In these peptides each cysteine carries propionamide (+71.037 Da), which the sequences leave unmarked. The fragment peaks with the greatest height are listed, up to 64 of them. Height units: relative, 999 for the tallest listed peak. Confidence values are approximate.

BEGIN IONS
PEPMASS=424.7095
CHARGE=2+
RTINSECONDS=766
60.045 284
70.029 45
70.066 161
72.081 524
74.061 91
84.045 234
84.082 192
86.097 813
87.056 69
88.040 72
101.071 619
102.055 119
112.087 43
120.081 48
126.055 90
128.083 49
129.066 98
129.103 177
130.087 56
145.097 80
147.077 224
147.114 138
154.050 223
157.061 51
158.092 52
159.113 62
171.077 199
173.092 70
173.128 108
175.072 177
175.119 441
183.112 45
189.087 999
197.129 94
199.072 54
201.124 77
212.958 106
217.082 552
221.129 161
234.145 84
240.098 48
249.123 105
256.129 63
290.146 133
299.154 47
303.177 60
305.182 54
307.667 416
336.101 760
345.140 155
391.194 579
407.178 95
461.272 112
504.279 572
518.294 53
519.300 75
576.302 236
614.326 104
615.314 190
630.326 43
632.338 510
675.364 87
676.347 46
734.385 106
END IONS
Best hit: SEQLTDR [very high]
Modifications: none; Theoretical neutral mass: 847.4036 Da; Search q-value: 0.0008; Source protein: Glycerol-3-phosphate dehydrogenase, mitochondrial (GPD2, A6QLU1); Residues: 609-615; Order not fixed by the main ion series: S1-E2
Labelled peaks: a2 189.087; L/I immonium 86.097; Q immonium 101.071; y3 391.194; y4 504.279; b2 217.082; y5 632.338; y1 175.119; y5-H2O 2+ 307.667; a1 60.045; E-H2O immonium 84.045; y5-NH3 615.314; b3 345.140; y2 290.146; E immonium 102.055; y5-H2O 614.326; T immonium 74.061; D immonium 88.040; b2-H2O 199.072; y1-NH3 158.092; R-NH3 immonium 112.087

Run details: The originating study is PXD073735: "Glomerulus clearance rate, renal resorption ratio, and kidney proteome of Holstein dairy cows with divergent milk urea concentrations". The sample is from Bos taurus. Sample details: strain: German Holstein; material: kidney cortex and medulla; medium: total mixed ration, 15% crude protein. Peptides were generated by digestion with trypsin. The instrument used was Q Exactive HF.